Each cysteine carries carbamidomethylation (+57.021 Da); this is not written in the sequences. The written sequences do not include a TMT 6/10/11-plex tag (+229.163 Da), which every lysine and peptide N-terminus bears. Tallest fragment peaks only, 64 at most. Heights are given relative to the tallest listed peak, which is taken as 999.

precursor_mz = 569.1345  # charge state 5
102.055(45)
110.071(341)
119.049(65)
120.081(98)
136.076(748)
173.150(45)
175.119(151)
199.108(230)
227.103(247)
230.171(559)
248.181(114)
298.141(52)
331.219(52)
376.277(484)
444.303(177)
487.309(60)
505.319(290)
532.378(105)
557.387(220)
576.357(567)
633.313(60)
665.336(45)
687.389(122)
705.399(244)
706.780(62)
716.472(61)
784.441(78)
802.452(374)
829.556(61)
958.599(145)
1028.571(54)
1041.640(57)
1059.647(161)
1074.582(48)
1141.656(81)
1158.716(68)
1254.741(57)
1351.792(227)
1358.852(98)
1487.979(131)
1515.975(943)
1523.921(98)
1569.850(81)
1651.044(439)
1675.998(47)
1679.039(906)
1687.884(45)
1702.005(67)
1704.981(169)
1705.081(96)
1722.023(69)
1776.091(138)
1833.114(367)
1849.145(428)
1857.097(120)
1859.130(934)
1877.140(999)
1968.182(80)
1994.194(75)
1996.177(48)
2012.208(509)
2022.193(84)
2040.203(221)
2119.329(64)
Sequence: EKIETVKYPTYPEAEK [firm, 99%]
Formula: C120[13C]16H217N23[15N]4O37
Calculated monoisotopic mass: 2840.6347 Da
Precursor error: +0.5 ppm
Organism: Homo sapiens
Observed mass: 2840.636 Da
Stretches of unproven order: E1-K2
Ion assignments: 102.055 [immonium E], 136.076 [immonium Y], 199.108 [internal PT], 227.103 [internal PE], 230.171 [intact tag], 298.141 [internal PEA], 331.219 [a1], 376.277 [y1], 487.309 [y2-H2O], 505.319 [y2], 576.357 [y3], 687.389 [y4-H2O], 705.399 [y4], 716.472 [b2], 784.441 [y5-H2O], 802.452 [y5], 829.556 [b3], 958.599 [b4], 1041.640 [b5-H2O], 1059.647 [b5], 1158.716 [b6], 1487.979 [a7], 1515.975 [b7], 1651.044 [a8], 1679.039 [b8], 1776.091 [b9], 1849.145 [a10], 1859.130 [b10-H2O], 1877.140 [b10], 2012.208 [a11], 2022.193 [b11-H2O], 2040.203 [b11]

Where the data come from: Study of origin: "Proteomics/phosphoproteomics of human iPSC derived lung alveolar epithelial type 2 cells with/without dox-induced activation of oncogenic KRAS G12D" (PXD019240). Sample from Homo sapiens. Recorded for this sample: strain: iPSC line with NKX2-1 GFP and SFTPC tdTomato reporters; material: iPSC-derived alveolar epithelial type 2 cells; genotype: doxycycline-inducible KRAS G12D in AAVS1; extract: whole proteome; tmt mix: doxycycline vs vehicle. The enzyme used for digestion was trypsin. Spectra were acquired on Q Exactive HF-X. Fragments with a clear isotope pattern were recalculated as singly charged ions.